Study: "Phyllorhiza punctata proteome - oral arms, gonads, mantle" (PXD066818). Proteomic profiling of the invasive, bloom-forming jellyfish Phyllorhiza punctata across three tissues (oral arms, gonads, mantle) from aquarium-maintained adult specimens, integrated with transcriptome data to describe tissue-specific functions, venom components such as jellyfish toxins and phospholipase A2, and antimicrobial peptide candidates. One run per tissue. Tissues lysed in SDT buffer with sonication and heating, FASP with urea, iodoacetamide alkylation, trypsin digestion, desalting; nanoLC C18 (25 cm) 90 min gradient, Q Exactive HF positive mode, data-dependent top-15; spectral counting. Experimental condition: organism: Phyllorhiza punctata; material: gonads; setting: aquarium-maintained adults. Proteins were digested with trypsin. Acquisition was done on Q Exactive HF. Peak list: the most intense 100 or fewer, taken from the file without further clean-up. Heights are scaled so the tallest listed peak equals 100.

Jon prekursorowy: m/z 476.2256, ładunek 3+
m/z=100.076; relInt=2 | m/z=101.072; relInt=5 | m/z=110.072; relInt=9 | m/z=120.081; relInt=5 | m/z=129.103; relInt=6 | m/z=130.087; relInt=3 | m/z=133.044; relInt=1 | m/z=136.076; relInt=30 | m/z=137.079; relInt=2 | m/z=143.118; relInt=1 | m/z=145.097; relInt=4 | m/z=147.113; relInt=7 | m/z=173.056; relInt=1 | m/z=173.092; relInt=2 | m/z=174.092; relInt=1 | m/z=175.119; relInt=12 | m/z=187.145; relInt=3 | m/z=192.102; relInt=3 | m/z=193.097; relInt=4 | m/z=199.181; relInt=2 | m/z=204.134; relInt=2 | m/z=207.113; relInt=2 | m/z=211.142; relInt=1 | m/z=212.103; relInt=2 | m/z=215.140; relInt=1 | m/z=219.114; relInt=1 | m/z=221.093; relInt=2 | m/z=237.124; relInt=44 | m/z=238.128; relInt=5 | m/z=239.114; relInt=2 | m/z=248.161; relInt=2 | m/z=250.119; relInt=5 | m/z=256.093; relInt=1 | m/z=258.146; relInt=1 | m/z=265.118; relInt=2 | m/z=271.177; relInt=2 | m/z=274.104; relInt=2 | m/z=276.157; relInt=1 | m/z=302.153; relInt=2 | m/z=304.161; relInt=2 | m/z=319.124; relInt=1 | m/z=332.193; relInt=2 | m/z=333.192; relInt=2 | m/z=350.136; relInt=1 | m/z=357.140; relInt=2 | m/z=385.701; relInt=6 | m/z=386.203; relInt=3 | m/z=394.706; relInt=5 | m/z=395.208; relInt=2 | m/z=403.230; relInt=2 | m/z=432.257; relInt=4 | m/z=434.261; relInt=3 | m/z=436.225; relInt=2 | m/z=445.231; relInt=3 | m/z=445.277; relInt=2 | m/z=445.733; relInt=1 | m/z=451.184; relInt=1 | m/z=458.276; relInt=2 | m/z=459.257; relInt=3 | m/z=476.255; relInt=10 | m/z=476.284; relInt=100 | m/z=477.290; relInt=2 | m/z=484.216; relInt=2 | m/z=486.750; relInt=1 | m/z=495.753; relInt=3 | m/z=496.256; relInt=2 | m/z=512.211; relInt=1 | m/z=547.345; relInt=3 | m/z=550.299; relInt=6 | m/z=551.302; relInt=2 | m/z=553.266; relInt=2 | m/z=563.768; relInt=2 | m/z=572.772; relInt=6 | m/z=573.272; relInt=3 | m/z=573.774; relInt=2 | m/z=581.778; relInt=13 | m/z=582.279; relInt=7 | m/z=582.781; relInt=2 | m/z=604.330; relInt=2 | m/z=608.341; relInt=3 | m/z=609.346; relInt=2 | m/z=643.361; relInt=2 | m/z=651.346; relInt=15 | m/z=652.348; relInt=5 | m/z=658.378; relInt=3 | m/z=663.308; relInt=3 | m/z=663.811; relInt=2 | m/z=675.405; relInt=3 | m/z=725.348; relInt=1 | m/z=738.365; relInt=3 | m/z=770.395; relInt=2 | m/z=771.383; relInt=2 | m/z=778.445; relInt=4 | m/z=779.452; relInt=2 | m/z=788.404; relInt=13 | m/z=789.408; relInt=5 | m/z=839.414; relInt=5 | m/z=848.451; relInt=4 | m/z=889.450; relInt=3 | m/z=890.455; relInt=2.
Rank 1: TYGDTTHTFVER
Chance of being right: 99%
Modified residues: none
Elemental formula: C62H91N17O22
Precursor error: +1.8 ppm
Matched intensity: 50%
Cleavages seen: 11 of 11
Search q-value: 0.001
Precursor neutral mass: 1425.655 Da
Peak annotations: 175.119 is y1 | 304.161 is y2 | 403.230 is y3 | 550.299 is y4 | 651.346 is y5 | 788.404 is y6 | 394.706 is y6++ | 889.450 is y7 | 445.231 is y7++ | 495.753 is y8++ | 553.266 is y9++ | 581.778 is y10++ | 663.308 is y11++ | 265.118 is b2 | 770.395 is y6-H2O | 771.383 is y6-NH3 | 385.701 is y6-H2O++ | 436.225 is y7-H2O++ | 486.750 is y8-H2O++ | 572.772 is y10-H2O++ | 237.124 is a2 | 173.056 is int GD | 193.097 is int YG-CO | 221.093 is int YG | 239.114 is int TH | 256.093 is int GDT-H2O | 274.104 is int GDT | 110.072 is imm H | 120.081 is imm F | 136.076 is imm Y | 137.079 is imm Y M+1 | 238.128 is a2 M+1 | 386.203 is y6-H2O++ M+1 | 395.208 is y6++ M+1 | 445.733 is y7++ M+1 | 496.256 is y8++ M+1 | 551.302 is y4 M+1 | 573.272 is y10-H2O++ M+1 | 573.774 is y10-H2O++ M+2 | 582.279 is y10++ M+1 | 582.781 is y10++ M+2 | 652.348 is y5 M+1 | 663.811 is y11++ M+1 | 789.408 is y6 M+1 | 890.455 is y7 M+1